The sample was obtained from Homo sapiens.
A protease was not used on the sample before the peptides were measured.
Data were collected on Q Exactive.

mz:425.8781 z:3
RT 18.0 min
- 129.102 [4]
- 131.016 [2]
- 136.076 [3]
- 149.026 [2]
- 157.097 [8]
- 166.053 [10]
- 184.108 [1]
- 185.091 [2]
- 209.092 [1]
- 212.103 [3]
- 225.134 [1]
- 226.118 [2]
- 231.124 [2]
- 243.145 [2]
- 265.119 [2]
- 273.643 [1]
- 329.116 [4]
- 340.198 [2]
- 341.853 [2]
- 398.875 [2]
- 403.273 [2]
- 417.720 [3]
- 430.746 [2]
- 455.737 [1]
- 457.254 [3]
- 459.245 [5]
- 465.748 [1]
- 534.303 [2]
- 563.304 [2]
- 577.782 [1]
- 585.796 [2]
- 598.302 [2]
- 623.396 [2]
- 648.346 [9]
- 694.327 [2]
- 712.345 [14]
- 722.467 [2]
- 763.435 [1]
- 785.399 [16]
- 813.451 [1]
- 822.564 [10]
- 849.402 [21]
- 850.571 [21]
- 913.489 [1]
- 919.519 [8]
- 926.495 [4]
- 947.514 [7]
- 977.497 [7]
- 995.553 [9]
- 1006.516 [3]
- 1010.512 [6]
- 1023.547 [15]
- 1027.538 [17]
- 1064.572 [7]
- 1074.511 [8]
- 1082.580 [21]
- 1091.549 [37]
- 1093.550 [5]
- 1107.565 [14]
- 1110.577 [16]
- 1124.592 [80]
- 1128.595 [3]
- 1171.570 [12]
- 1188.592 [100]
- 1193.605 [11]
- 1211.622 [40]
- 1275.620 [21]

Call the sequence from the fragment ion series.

A neutral mass of 1274.612 Da follows from the precursor at m/z 425.8781 with charge 3+.

The y series is read from the C-terminus and starts from water plus a proton (19.018):
y1 166.053: +147.035 = M(+15.99)
y2 329.116: +163.063 = Y
y4 598.302: +269.186 = a gap (could be L/I + R, in either order)
y5 712.345: +114.043 = N
y6 849.402: +137.057 = H
y7 977.497: +128.095 = K
y8 1091.549: +114.052 = N
y9 1188.592: +97.043 = P
Remainder from the last y ion to MH+: 87.03 = S

In the b series, reading runs from the N-terminus and begins at a proton (1.007):
b2 185.091: +184.084 = a gap (could be P + S, in either order)
b ion 947.514: +762.423 = residues left unassigned
b ion 1110.577: +163.063 = Y
Difference between MH+ less water and the last b ion: 147.03 = M(+15.99)

Result: SPNKHN<gap 269.186>YM[Oxidation], incomplete where a mass is shown.

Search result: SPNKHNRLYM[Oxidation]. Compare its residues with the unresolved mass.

269.186: RL, 269.185 by calculation
Total: 1274.619 Da calculated, 1274.612 Da from the precursor.

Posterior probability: 90%
Peak labels:
m/z 136.076: Y immonium
m/z 157.097: a2
m/z 166.053: y1
m/z 184.108: int PN-CO
m/z 185.091: b2
m/z 212.103: int PN
m/z 243.145: int NK
m/z 265.119: y2-CH4SO
m/z 273.643: b5-H2O++
m/z 329.116: y2
m/z 340.198: int PNK
m/z 417.720: b7++
m/z 465.748: b8-NH3++
m/z 534.303: y4-CH4SO
m/z 598.302: y4
m/z 648.346: y5-CH4SO
m/z 712.345: y5
m/z 785.399: y6-CH4SO
m/z 849.402: y6
m/z 919.519: a8
m/z 947.514: b8
m/z 977.497: y7
m/z 1027.538: y8-CH4SO
m/z 1074.511: y8-NH3
m/z 1082.580: a9
m/z 1091.549: y8
m/z 1093.550: b9-NH3
m/z 1110.577: b9
m/z 1124.592: y9-CH4SO
m/z 1171.570: y9-NH3
m/z 1188.592: y9
m/z 1275.620: precursor